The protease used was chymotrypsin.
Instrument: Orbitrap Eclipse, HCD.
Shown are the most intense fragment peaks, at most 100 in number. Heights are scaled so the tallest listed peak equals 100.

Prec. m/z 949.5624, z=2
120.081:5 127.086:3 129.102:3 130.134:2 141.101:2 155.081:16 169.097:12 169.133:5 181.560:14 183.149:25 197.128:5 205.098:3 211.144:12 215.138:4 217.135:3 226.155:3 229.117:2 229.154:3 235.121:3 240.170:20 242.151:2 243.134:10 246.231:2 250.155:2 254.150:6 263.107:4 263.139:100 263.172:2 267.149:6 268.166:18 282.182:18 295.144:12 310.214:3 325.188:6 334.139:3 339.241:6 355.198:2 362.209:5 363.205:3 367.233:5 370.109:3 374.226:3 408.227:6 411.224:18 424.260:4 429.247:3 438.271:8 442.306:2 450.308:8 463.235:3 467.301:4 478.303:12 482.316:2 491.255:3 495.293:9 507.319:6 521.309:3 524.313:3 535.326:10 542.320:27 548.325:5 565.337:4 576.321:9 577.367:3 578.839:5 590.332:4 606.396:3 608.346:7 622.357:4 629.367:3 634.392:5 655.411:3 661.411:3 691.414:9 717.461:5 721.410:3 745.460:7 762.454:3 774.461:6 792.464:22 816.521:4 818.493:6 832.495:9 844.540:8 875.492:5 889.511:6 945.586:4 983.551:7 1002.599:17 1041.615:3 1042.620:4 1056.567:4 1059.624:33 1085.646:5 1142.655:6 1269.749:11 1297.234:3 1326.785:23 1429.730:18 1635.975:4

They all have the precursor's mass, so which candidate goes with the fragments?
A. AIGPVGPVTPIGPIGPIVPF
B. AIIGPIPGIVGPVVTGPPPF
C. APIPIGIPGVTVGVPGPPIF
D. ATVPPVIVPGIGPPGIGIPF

A.

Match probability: 0.99
Ion assignments:
| m/z | ion |
|---|---|
| 120.081 | F immonium |
| 242.151 | b3+ |
| 254.150 | internal GPV |
| 263.139 | y2+ |
| 268.166 | internal IGP |
| 310.214 | internal PIV |
| 325.188 | internal GPIG |
| 355.198 | internal GPVT |
| 362.209 | y3+ |
| 367.233 | internal IGPV |
| 438.271 | b5+ |
| 467.301 | a6+ |
| 478.303 | internal PIGPI |
| 495.293 | b6+ |
| 535.326 | internal PIGPIG |
| 565.337 | internal PVTPIG |
| 577.367 | internal PIGPIV |
| 629.367 | y6+ |
| 691.414 | b8+ |
| 774.461 | b9-H2O+ |
| 792.464 | b9+ |
| 889.511 | b10+ |
| 1002.599 | b11+ |
| 1041.615 | b12-H2O+ |
| 1042.620 | b12-H2O+ 13C |
| 1059.624 | b12+ |
| 1269.749 | b14+ |
| 1326.785 | b15+ |
| 1635.975 | b18+ |